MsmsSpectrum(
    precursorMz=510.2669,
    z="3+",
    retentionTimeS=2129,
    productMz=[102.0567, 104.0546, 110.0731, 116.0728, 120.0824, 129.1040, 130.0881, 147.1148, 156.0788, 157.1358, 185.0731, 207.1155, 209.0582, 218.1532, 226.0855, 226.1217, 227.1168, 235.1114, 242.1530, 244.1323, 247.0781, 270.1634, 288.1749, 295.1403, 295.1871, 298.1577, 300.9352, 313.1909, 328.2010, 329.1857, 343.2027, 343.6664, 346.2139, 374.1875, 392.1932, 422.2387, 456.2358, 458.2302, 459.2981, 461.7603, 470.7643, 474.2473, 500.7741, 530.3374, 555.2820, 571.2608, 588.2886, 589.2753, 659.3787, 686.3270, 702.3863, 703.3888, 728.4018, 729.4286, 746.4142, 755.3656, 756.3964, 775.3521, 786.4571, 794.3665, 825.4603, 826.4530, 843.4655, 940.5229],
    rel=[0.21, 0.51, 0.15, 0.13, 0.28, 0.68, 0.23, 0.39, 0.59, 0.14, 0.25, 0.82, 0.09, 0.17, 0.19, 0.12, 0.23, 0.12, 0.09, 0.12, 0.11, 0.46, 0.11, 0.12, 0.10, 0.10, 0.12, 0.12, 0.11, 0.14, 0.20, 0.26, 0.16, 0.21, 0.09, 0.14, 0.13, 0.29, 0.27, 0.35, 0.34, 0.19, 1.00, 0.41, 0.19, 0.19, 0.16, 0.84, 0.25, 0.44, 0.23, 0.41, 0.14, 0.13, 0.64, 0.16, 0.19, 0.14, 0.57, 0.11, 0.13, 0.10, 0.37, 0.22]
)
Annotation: 147.1148 -> y(1) +K, 218.1532 -> y(2) +A, 346.2139 -> y(3) +Q, 459.2981 -> y(4) +L, 530.3374 -> y(5) +A, 659.3787 -> y(6) +E, 746.4142 -> y(7) +S, 843.4655 -> y(8) +P, 422.2387 -> y(8)^2, 940.5229 -> y(9) +P, 470.7643 -> y(9)^2, 247.0781 -> b(2) +MD, 474.2473 -> b(4) +KV, 589.2753 -> b(5) +D, 295.1403 -> b(5)^2, 686.3270 -> b(6) +P, 343.6664 -> b(6)^2, 392.1932 -> b(7)^2 +P, 129.1040 -> y(1)-18, 130.0881 -> y(1)-17, 328.2010 -> y(3)-18, 329.1857 -> y(3)-17, 728.4018 -> y(7)-18, 825.4603 -> y(8)-18, 461.7603 -> y(9)-18^2, 456.2358 -> b(4)-18, 571.2608 -> b(5)-18, 242.1530 -> internal LQ, 244.1323 -> internal DK, 313.1909 -> internal ALQ, 343.2027 -> internal DKV, 458.2302 -> internal DKVD, 102.0567 -> E immonium, 104.0546 -> M immonium
Proposed sequence: MDKVDPPSEALQAK
Match confidence: 0.99
Could also be: none
Modifications: none; Elemental formula: C65H109N17O23S; Mass error: +12.1 ppm; Explained intensity: 54%; Cleavages seen: 11 of 13; Measured neutral mass: 1527.779 Da; Residues the ladder does not order: M1-D2, K3-V4

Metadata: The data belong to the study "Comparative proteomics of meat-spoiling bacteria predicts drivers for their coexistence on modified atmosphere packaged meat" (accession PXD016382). The sample: material: bacterial cells; medium: meat simulation medium; time: exponential growth phase. The proteins had been digested by trypsin. Fragment spectra were generated by HCD and measured on Q Exactive HF-X.